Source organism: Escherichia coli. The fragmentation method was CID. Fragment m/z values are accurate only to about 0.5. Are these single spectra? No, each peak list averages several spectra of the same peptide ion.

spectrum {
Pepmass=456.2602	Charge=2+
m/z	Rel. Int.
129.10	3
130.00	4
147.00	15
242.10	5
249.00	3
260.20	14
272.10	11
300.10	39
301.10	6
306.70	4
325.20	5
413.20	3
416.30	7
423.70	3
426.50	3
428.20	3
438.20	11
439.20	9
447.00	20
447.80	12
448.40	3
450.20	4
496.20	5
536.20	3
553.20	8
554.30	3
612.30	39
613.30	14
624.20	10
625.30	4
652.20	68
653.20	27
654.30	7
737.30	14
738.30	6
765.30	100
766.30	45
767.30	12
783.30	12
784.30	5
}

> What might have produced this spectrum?
C(pyrocam)RPVGVLK
Certainty: firm, 99%
Alternatives: none

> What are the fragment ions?
147.00 y(1)+
260.20 y(2)+
416.30 y(4)+
612.30 y(6)+
306.70 y(6)++
300.10 b(2)+
496.20 b(4)+
553.20 b(5)+
652.20 b(6)+
765.30 b(7)+
129.10 y(1)-H2O+
130.00 y(1)-NH3+
242.10 y(2)-H2O+
536.20 b(5)-NH3+
272.10 a(2)+
624.20 a(6)+
737.30 a(7)+
447.00 precursor-H2O++
554.30 b(5)+ M+1
613.30 y(6)+ M+1
653.20 b(6)+ M+1
766.30 b(7)+ M+1

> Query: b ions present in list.
b2, b4, b5, b6 and b7.

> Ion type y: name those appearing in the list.
y1, y2, y4 and y6.

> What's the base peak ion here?
m/z 765.30, ion b(7)+, the first 7 residues (CRPVGVL), charge 1+.